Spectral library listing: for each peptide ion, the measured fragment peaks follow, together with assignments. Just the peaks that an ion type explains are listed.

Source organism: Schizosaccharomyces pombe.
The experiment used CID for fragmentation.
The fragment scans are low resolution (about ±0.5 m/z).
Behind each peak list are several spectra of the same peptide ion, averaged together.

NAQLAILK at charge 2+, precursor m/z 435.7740
147.10: 4 <y1>;
158.10: 12 <a2>;
186.10: 18 <b2>;
242.20: 2 <y2-18>;
260.20: 13 <y2>;
297.20: 7 <b3-17>;
314.20: 16 <b3>;
373.30: 12 <y3>;
374.40: 2 <y3 13C>;
378.80: 13 <y7^2+>;
444.40: 18 <y4>;
445.40: 4 <y4 13C>;
481.30: 5 <b5-17>;
498.30: 8 <b5>;
557.40: 61 <y5>;
558.30: 11 <y5 13C>;
594.40: 6 <b6-17>;
611.40: 11 <b6>;
685.50: 100 <y6>;
686.50: 22 <y6 13C>;
707.50: 9 <b7-17>;
724.50: 7 <b7>;
725.60: 2 <b7 13C>;
756.60: 6 <y7>;
757.70: 3 <y7 13C>
Conf.: very strong